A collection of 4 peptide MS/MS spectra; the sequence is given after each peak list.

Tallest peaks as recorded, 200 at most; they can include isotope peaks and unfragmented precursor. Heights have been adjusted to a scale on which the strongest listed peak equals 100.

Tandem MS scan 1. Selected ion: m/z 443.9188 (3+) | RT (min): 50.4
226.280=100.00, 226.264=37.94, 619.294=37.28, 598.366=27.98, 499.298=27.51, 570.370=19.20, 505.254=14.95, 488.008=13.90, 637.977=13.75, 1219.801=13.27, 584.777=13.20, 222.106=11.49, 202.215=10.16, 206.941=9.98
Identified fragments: 499.298 b5, 505.254 y4, 570.370 a6, 598.366 b6, 619.294 y5
Likeliest peptide: RLAASVLNC(+57.02)GLR 90%
Calculated mass: 1328.7347 Da
Backbone bonds with an ion: 4 of 11
Protein match: Ribosomal protein L19 (CHLRE_02g075700v5, A8IA18)

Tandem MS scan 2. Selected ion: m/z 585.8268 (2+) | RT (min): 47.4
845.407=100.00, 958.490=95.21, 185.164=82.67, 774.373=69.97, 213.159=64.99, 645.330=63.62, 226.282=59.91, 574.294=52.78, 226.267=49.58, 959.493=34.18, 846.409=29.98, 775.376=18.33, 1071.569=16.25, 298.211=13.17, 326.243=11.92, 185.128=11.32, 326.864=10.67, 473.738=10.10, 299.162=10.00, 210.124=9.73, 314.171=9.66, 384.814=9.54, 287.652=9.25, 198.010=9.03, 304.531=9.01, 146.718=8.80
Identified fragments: 185.128 LA internal, 185.164 a2, 213.159 b2, 287.652 y5^2, 298.211 LLA internal, 314.171 LAE internal, 326.243 b3, 574.294 y5, 645.330 y6, 774.373 y7, 775.376 y7 isotope, 845.407 y8, 846.409 y8 isotope, 958.490 y9, 959.493 y9 isotope, 1071.569 y10
Likeliest peptide: VLLAEAPNTSR 99%
Calculated mass: 1169.6404 Da
Backbone bonds with an ion: 6 of 10

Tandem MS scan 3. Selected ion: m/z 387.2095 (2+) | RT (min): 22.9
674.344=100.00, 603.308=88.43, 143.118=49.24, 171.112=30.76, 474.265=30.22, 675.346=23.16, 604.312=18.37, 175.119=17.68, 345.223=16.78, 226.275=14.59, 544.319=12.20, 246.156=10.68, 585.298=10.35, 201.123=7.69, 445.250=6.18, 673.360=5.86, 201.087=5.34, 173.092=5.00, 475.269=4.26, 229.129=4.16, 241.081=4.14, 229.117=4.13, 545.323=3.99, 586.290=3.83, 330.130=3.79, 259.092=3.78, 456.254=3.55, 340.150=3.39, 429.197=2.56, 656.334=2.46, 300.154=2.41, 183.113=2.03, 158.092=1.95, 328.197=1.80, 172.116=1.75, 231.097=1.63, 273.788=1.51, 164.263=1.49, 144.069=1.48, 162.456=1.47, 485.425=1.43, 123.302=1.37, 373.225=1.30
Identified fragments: 143.118 a2, 158.092 y1-17, 171.112 b2, 172.116 b2 isotope, 173.092 AE-28 internal, 175.119 y1, 201.087 AE internal, 201.123 EV-28 internal, 229.117 EV internal, 229.129 y2-17, 231.097 EE-28 internal, 241.081 EE-18 internal, 246.156 y2, 259.092 EE internal, 300.154 b3, 328.197 y3-17, 330.130 AEE internal, 345.223 y3, 429.197 b4, 456.254 y4-18, 474.265 y4, 475.269 y4 isotope, 585.298 y5-18, 603.308 y5, 604.312 y5 isotope, 656.334 y6-18, 674.344 y6, 675.346 y6 isotope
Likeliest peptide: VAEEVAR 99%
Calculated mass: 772.4079 Da
Backbone bonds with an ion: 6 of 6
Protein match: Rubisco LSMT substrate-binding domain-containing protein (CHLRE_09g388500v5, A0A2K3DDP1)

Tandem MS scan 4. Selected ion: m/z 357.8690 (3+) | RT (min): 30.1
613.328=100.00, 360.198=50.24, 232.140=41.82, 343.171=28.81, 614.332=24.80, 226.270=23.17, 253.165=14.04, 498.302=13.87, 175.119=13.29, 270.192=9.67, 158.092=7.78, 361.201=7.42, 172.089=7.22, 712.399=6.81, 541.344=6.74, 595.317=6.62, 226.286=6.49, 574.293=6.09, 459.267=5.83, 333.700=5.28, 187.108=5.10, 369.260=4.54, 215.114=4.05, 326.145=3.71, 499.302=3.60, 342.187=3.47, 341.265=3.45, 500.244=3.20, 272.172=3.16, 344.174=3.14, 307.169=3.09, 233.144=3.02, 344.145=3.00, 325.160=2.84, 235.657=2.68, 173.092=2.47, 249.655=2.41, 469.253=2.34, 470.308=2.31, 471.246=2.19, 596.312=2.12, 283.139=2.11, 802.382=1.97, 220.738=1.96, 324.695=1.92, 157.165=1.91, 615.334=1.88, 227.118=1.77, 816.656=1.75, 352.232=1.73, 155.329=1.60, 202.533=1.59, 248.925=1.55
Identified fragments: 158.092 y1-17, 172.089 y3-17^2, 175.119 y1, 215.114 y2-17, 232.140 y2, 233.144 y2 isotope, 249.655 b4^2, 253.165 b2-17, 270.192 b2, 307.169 b5^2, 341.265 a3, 342.187 y3-18, 343.171 y3-17, 344.145 VED internal, 344.174 y3-17 isotope, 352.232 b3-17, 360.198 y3, 361.201 y3 isotope, 369.260 b3, 459.267 y4, 470.308 a4, 471.246 y8-17^2, 498.302 b4, 499.302 b4 isotope, 500.244 RVED internal, 574.293 y5, 595.317 b5-18, 613.328 b5, 614.332 b5 isotope, 615.334 b5 2nd isotope, 712.399 b6
Likeliest peptide: LRVEDVQGR 99%
Calculated mass: 1070.5833 Da
Backbone bonds with an ion: 7 of 8
Protein match: Small ribosomal subunit protein eS1 (CHLREDRAFT_168484, A8HS48)

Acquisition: Species listed for the study: Synechocystis sp. PCC 6803 and Chlamydomonas reinhardtii. Digitonin lysis, anti-VIPP1 (Protein A Dynabeads) or anti-FLAG M2 immunoprecipitation, SDS-PAGE, in-gel reduction, alkylation and trypsin digestion; nano-LC C18 with Orbitrap Exploris 480 FAIMS DDA or Orbitrap Astral DIA. Sample details: extract: co-immunoprecipitation eluate, in-gel trypsin digest. Proteolysis was carried out with trypsin. Fragmentation mode: HCD.